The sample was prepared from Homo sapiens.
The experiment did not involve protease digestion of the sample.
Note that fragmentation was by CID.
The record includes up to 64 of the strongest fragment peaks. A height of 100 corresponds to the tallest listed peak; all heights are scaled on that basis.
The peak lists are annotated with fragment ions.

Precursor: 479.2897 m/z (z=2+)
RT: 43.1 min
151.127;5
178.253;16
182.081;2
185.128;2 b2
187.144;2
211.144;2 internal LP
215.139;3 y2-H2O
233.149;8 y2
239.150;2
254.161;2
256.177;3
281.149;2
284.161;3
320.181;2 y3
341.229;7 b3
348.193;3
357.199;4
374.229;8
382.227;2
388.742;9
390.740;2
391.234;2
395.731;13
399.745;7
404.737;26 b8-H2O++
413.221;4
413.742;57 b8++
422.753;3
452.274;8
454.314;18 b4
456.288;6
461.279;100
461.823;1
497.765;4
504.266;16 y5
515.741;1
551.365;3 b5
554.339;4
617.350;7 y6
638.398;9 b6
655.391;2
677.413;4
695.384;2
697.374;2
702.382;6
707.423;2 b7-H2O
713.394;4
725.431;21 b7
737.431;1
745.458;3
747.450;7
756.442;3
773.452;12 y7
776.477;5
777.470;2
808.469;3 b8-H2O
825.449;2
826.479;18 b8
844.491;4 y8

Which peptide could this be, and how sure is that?
* IARLPSSTL: high, 99%

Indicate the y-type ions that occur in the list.
y2, y3, y5, y6, y7 and y8.